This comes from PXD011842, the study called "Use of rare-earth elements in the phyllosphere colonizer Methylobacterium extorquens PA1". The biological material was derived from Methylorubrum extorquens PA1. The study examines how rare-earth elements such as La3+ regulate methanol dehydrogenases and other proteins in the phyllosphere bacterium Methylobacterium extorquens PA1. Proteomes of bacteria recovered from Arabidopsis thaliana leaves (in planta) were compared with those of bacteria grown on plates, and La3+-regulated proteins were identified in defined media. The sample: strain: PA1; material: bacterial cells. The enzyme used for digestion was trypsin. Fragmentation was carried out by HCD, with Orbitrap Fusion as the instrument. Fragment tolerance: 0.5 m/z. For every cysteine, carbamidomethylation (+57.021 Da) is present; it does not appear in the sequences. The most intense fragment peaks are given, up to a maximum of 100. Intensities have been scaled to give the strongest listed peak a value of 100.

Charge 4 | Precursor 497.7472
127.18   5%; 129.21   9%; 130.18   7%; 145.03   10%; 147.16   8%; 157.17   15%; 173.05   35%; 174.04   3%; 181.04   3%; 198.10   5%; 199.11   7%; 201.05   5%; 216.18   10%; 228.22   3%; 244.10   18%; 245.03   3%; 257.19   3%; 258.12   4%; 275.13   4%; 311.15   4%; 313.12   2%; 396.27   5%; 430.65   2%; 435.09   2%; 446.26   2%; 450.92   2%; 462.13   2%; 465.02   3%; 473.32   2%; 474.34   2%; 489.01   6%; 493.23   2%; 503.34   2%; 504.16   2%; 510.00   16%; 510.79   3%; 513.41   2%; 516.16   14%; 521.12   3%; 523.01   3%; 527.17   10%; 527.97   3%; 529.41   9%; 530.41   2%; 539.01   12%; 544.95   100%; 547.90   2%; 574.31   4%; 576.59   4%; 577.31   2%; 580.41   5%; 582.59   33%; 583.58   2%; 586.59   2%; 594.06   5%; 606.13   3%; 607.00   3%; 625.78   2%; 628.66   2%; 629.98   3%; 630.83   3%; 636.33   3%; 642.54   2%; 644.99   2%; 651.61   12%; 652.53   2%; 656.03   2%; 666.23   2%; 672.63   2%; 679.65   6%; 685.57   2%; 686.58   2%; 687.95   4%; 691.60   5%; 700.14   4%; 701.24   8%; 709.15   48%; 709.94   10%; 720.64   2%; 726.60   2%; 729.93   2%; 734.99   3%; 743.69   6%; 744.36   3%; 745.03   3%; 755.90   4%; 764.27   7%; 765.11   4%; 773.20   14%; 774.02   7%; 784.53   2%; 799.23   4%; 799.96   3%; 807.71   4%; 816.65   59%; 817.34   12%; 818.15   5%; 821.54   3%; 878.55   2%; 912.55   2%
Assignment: DGAISQDDEKRQAAEVQK
Conf.: 99%
Mods: none; Error: -0.5 ppm; Explained intensity: 52%; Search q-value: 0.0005; Protein: Ribosome-recycling factor (frr, A9W4H6); Position in protein: 147-164; Neutral mass: 1986.960 Da
Fragment assignments: 147.16 (y1 +K), 275.13 (y2 +Q), 503.34 (y4 +EV), 574.31 (y5 +A), 529.41 (y9^2+), 651.61 (y11^2+ +DE), 709.15 (y12^2+ +D), 816.65 (y14^2+ +SQ), 544.95 (y14^3+), 582.59 (y15^3+ +I), 173.05 (b2 +DG), 244.10 (b3 +A), 145.03 (a2), 216.18 (a3), 129.21 (y1-18 or y2-18^2+), 773.20 (y13^2+ or y7)